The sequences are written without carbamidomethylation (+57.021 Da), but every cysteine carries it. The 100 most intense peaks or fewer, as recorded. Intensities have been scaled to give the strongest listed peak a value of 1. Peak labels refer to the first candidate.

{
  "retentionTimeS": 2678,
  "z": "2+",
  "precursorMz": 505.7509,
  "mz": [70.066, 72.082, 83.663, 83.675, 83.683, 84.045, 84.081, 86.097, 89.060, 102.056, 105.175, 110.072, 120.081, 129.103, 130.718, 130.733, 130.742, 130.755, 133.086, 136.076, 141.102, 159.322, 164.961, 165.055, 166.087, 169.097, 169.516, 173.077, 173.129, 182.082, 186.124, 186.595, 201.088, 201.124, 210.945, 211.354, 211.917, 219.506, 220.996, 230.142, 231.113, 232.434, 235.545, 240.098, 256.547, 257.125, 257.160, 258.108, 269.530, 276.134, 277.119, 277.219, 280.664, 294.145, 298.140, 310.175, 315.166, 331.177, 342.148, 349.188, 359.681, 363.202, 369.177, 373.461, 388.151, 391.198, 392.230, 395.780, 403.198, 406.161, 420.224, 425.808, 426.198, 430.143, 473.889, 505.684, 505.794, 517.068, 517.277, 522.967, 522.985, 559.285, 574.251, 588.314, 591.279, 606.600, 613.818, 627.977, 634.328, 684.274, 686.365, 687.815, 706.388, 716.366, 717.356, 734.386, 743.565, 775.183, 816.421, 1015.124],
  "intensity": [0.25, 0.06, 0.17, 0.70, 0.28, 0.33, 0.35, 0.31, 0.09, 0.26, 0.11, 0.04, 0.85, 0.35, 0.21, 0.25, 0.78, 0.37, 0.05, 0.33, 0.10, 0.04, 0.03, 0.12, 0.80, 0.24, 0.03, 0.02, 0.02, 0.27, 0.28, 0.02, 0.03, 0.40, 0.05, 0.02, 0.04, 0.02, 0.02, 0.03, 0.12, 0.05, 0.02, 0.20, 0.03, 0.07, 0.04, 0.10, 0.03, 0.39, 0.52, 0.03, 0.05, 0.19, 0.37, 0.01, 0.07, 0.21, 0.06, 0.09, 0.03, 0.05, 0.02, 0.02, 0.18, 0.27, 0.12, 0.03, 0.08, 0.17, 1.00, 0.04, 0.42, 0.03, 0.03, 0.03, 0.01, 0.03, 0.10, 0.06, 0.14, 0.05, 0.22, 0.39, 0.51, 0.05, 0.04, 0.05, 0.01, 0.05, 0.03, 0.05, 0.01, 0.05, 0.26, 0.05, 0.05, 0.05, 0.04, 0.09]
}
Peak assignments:
y1: 166.087
y2: 294.145
y5: 591.279
b2: 186.124
b3: 349.188
b4: 420.224
b5: 517.277
b6: 588.314
b7: 717.356
y2-H2O: 276.134
y2-NH3: 277.119
y3-NH3: 406.161
y5-NH3: 574.251
b2-NH3: 169.097
b3-H2O: 331.177
b4-NH3: 403.198
a4: 392.230
internal PAE: 298.140
internal KYA: 363.202
internal APAE: 369.177
internal PAEQ: 426.198
imm(P): 70.066
imm(E-H2O): 84.045
imm(K-NH3): 84.081
imm(E): 102.056
imm(F): 120.081
imm(Y): 136.076
Candidate peptides: {"GKYAPAEQF": 0.99}
Chemical formula: C47H67N11O14
Error: +0.3 ppm
Matched intensity: 54%
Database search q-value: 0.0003
Organism: Homo sapiens

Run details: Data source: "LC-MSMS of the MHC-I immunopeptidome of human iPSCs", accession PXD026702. Origin (species): Homo sapiens. Proteolytic digestion was not part of the sample preparation. The experiment used Q Exactive HF as its mass spectrometer.